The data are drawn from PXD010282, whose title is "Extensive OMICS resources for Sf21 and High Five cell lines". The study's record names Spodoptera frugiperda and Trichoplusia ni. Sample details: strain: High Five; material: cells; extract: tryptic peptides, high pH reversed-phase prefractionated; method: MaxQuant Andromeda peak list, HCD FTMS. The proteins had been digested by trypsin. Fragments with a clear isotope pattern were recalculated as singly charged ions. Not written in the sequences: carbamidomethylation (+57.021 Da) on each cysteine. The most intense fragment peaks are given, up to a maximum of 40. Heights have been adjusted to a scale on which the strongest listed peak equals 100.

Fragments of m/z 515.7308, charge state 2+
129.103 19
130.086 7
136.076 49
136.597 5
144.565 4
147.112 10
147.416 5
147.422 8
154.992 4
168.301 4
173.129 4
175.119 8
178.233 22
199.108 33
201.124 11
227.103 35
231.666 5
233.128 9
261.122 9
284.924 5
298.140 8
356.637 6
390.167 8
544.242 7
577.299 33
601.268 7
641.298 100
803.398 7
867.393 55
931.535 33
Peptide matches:
1) YPEPSYM[+15.9949]K [0.99]
Modifications: oxidation on M7; Calculated monoisotopic mass: 1029.4477 Da; Share of listed intensity explained: 73%; Bond coverage: 5 of 7; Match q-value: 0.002; Protein match: Uncharacterized protein LOC113496197 (LOC113496197, A0A7E5VS14); Residues: 44-51; Protein's organism: Trichoplusia ni
Explained peaks: y1+ at 147.11, y4+ at 544.24, y5+ at 641.30, y7+ at 867.39, b2+ at 261.12, b3+ at 390.17, y1-H2O+ at 129.10, y1-NH3+ at 130.09, y5-CH4SO+ at 577.30, y7-CH4SO+ at 803.40, a2+ at 233.13, int. PE-CO at 199.11, int. PE at 227.10, Y immonium at 136.08